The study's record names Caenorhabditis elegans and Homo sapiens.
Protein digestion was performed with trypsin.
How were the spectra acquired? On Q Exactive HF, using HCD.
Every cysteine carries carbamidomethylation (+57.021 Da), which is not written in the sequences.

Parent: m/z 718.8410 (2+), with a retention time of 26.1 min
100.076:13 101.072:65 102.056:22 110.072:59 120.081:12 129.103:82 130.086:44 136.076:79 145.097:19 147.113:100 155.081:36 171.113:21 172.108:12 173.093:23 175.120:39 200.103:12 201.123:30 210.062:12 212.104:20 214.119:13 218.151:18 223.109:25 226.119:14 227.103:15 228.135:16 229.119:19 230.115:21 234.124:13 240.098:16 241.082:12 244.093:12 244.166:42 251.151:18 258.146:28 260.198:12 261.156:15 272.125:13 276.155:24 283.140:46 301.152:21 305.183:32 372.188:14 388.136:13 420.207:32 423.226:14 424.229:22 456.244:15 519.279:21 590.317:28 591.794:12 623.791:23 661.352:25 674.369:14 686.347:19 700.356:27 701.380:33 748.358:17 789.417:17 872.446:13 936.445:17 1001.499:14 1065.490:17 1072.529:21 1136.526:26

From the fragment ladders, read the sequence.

Precursor at m/z 718.8410 and 2+, hence neutral mass 1435.667 Da.

We read the y series from the C-terminus, starting from water plus a proton (19.018):
y1 147.113: +128.095 = K
y2 218.151: +71.038 = A
y3 305.183: +87.032 = S
y4 420.207: +115.024 = D
y5 519.279: +99.072 = V
y6 590.317: +71.038 = A
y7 661.352: +71.035 = A
y8 789.417: +128.065 = Q
y9 936.445: +147.028 = M(+15.99)
y10 1065.490: +129.045 = E
y11 1136.526: +71.036 = A
How far from the last y ion to MH+? 300.15 = an unassigned stretch

b-ion ladder, read starting at the N-terminus, from a single proton (1.007):
b2 173.093: +172.086 = a gap consistent with A + T
b3 301.152: +128.059 = Q
b4 372.188: +71.036 = A

These steps get as far as <gap 172.086>QAEM(+15.99)QAAVDSAK, leaving the gaps open.

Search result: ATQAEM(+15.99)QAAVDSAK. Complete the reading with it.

AT accounts for the 172.086 gap (calc. 172.085).
Whole peptide: calculated 1435.661 Da, measured 1435.667.

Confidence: 0.99
Marked peaks: 101.072 imm(Q) | 102.056 imm(E) | 129.103 y1-H2O | 130.086 y1-NH3 | 145.097 a2 | 147.113 y1 | 155.081 b2-H2O | 173.093 b2 | 201.123 y2-NH3 | 218.151 y2 | 283.140 b3-H2O | 301.152 b3 | 305.183 y3 | 372.188 b4 | 420.207 y4 | 519.279 y5 | 590.317 y6 | 623.791 y12-H2O²⁺ | 661.352 y7 | 789.417 y8 | 872.446 y9-CH4SO | 936.445 y9 | 1001.499 y10-CH4SO | 1065.490 y10 | 1072.529 y11-CH4SO | 1136.526 y11